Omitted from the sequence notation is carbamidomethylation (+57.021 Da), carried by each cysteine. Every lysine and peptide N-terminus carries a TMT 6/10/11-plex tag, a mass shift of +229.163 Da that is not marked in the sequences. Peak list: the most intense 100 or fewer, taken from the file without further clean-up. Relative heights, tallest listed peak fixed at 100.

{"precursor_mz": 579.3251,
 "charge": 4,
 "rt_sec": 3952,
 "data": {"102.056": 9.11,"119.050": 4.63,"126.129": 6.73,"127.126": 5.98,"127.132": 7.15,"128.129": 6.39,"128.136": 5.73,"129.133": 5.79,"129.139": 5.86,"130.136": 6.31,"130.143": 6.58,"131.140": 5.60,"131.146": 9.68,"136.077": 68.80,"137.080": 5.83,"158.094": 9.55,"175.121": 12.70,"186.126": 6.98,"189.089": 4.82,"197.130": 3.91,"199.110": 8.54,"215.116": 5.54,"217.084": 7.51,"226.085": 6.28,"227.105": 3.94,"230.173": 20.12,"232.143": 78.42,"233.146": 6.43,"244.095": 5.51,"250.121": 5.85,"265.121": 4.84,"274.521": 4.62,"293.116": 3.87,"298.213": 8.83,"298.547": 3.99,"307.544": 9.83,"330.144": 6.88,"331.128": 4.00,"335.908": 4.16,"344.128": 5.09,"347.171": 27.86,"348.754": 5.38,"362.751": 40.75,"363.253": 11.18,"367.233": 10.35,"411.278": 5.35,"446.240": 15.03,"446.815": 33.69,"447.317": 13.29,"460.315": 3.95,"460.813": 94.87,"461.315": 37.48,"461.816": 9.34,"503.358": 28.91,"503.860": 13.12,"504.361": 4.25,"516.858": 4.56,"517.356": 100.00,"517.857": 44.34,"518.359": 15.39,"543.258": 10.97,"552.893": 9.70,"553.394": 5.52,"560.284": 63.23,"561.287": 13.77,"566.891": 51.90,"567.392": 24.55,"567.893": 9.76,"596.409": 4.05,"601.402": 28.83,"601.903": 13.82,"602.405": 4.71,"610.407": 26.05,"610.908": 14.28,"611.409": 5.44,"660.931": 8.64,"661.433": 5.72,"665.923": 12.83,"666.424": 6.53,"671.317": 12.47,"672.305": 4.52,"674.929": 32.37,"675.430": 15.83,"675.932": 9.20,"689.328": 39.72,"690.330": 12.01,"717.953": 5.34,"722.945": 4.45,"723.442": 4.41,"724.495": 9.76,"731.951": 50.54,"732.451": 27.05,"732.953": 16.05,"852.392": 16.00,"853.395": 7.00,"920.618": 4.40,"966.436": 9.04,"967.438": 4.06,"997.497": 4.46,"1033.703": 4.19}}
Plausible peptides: {"HKPVIVSENYENVDGR": "near certain"}
Calculated mass: 2313.2483 Da
Share of listed intensity explained: 87%
Bond coverage: 15 of 15
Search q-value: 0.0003
Source protein: Uncharacterized protein (Dhaf_1087, B8FZS3)
Peak assignments:
Imm-E	102.056
reporter	126.129
reporter	127.126
reporter	127.132
reporter	128.129
reporter	128.136
reporter	129.133
reporter	129.139
reporter	130.136
reporter	130.143
reporter	131.140
reporter	131.146
Imm-Y	136.077
Imm-Y M+1	137.080
y1-NH3	158.094
y1	175.121
internal SE-CO	189.089
internal PV	197.130
y2-NH3	215.116
internal SE	217.084
internal EN-H2O	226.085
intact tag	230.173
y2	232.143
y2 M+1	233.146
internal EN	244.095
internal YE-CO	265.121
b3³⁺	274.521
internal YE	293.116
b4³⁺	307.544
y3-NH3	330.144
internal SEN	331.128
y3	347.171
b2²⁺	362.751
b2²⁺ M+1	363.253
b1	367.233
b3²⁺	411.278
y4	446.240
b4²⁺	460.813
b4²⁺ M+1	461.315
b4²⁺ M+2	461.816
b5²⁺	517.356
b5²⁺ M+1	517.857
b5²⁺ M+2	518.359
y5-NH3	543.258
y5	560.284
y5 M+1	561.287
b6²⁺	566.891
b6²⁺ M+1	567.392
b6²⁺ M+2	567.893
b7-H2O²⁺	601.402
b7-H2O²⁺ M+1	601.903
b7-H2O²⁺ M+2	602.405
b7²⁺	610.407
b7²⁺ M+1	610.908
b7²⁺ M+2	611.409
b8-H2O²⁺	665.923
b8-H2O²⁺ M+1	666.424
y6-H2O	671.317
y6-NH3	672.305
b8²⁺	674.929
b8²⁺ M+1	675.430
b8²⁺ M+2	675.932
y6	689.328
y6 M+1	690.330
b9-H2O²⁺	722.945
b9-H2O²⁺ M+1	723.442
b2	724.495
b9²⁺	731.951
b9²⁺ M+1	732.451
b9²⁺ M+2	732.953
y7	852.392
y7 M+1	853.395
b4	920.618
y8	966.436
y8 M+1	967.438
b5	1033.703

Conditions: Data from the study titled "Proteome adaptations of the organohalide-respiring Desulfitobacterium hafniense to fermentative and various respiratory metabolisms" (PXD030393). Organism(s): Desulfitobacterium hafniense DCB-2. Sample conditions: strain: DCB-2; material: cells; extract: OFF-Gel peptide fraction; fraction: 05. Protease for the digest: trypsin. Measured on Orbitrap Fusion Lumos (HCD).